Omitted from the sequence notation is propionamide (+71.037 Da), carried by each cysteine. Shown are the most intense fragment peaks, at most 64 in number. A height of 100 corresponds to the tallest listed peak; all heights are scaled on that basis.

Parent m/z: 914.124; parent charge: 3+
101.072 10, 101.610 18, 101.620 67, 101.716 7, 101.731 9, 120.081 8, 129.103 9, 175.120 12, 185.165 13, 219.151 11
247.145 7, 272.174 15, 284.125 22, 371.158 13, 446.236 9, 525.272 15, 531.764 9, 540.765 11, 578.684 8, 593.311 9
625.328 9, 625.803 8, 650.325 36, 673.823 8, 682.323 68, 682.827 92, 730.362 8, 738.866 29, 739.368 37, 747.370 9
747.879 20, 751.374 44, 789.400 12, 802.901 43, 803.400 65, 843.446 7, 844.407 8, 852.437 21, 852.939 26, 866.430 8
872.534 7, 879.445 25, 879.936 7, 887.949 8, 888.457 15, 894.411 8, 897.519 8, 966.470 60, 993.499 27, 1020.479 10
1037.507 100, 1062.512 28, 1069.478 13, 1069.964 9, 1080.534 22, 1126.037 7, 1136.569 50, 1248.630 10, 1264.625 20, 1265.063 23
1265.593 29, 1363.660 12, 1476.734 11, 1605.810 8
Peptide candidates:
#1 FVSTHHGQVSPADLQVASQTGFSSPR (almost certain, 99%)
PTMs: none
Chemical formula: C119H182N36O39
Theoretical neutral mass: 2739.3365 Da
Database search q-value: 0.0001
Source protein: GTPase, G3E family (SAMN02745219_02117, A0A1M6HVM2)
Protein positions: 177-202
Neutral mass: 2739.350 Da
Annotation:
175.120: y1
272.174: y2
446.236: y4
593.311: y5
650.325: y6
751.374: y7
879.445: y8
966.470: y9
1037.507: y10
1136.569: y11
1264.625: y12
247.145: b2
894.411: b8
993.499: b9
1080.534: b10
540.765: b10²⁺
1248.630: b12
1363.660: b13
682.323: b13²⁺
1476.734: b14
738.866: b14²⁺
802.901: b15²⁺
852.437: b16²⁺
887.949: b17²⁺
1020.479: y10-NH3
1062.512: b10-H2O
531.764: b10-H2O²⁺
673.823: b13-NH3²⁺
730.362: b14-NH3²⁺
219.151: a2
866.430: a8
284.125: internal PAD
371.158: internal SPAD
525.272: internal PADLQ
101.072: imm Q
120.081: imm F
682.827: b13²⁺ iso1
739.368: b14²⁺ iso1
803.400: b15²⁺ iso1
852.939: b16²⁺ iso1
888.457: b17²⁺ iso1

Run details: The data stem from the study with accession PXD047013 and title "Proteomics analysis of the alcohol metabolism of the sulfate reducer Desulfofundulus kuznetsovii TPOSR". The sample derives from Desulfofundulus sp. TPOSR. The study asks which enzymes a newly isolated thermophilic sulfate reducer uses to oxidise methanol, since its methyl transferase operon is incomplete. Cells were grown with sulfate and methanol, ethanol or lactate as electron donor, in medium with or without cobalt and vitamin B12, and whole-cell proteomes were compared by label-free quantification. Sample conditions: strain: TPOSR (DSM 110707); genome: GCF_011393055.1; material: cells; treatment: lactate (20 mM) as electron donor; time: mid-exponential phase. Enzyme: trypsin. Instrument: Orbitrap Exploris 480, HCD.